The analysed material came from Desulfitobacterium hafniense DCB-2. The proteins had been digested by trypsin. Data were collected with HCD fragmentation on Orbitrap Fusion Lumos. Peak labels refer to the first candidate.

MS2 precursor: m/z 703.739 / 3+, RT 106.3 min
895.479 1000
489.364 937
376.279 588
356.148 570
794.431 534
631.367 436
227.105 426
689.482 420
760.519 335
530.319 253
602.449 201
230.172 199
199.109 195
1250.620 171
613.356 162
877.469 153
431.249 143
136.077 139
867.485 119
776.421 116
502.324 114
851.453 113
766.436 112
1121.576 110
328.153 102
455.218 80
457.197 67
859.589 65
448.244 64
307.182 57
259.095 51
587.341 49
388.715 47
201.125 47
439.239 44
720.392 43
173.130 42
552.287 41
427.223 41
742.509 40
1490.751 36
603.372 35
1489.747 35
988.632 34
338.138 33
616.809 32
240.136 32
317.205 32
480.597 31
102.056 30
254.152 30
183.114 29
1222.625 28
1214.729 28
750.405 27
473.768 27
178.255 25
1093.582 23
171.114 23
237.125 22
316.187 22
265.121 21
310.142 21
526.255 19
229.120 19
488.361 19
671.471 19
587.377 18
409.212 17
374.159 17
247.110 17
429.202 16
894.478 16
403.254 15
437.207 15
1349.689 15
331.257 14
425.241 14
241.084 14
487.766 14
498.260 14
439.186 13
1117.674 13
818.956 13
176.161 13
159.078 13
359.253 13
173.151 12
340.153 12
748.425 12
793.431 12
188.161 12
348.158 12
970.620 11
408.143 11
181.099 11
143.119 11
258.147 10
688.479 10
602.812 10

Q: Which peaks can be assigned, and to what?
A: 102.056 E immonium, 136.077 Y immonium, 143.119 internal VA-CO, 159.078 internal AS, 171.114 internal VA, 173.130 internal VT-CO, 181.099 internal TP-H2O, 183.114 internal VT-H2O, 199.109 internal TP, 201.125 internal VT, 227.105 internal PE, 229.120 internal EV, 230.172 tag ion, 237.125 internal TY-CO, 240.136 internal VAS-H2O, 241.084 internal EE-H2O, 247.110 internal TY-H2O, 258.147 internal VAS, 259.095 internal EE, 265.121 internal TY, 310.142 internal TPE-H2O, 317.205 b1, 328.153 internal TPE, 338.138 internal PEE-H2O, 356.148 internal PEE, 359.253 y1-NH3, 376.279 y1, 403.254 a2, 429.202 internal EEVA, 431.249 b2, 455.218 internal PEEV, 457.197 internal TPEE, 489.364 y2, 502.324 a3, 526.255 internal PEEVA, 530.319 b3, 602.449 y3, 603.372 a4, 613.356 b4-H2O, 631.367 b4, 671.471 y4-H2O, 689.482 y4, 742.509 y5-H2O, 760.519 y5, 766.436 a5, 776.421 b5-H2O, 794.431 b5, 859.589 y6, 867.485 a6, 877.469 b6-H2O, 895.479 b6, 970.620 y7-H2O, 988.632 y7, 1093.582 a8, 1117.674 y8, 1121.576 b8, 1214.729 y9, 1222.625 a9, 1250.620 b9, 1349.689 b10, 1489.747 b12-H2O, 1490.751 b12-H2O 13C

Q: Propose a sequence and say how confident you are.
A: [TMT6plex]-SNVTYTPEEVASILK[TMT6plex]
Conf.: 99%
Alternative assignments: none in contention

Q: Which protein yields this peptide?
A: DNA binding domain protein, excisionase family (Dhaf_4561, B8FWR4), residues 2 to 16.

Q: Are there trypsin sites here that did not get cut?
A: No missed cleavages.

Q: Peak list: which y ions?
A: y1, y2, y3, y4, y5, y6, y7, y8 and y9.

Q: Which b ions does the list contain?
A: b1, b2, b3, b4, b5, b6, b8, b9 and b10.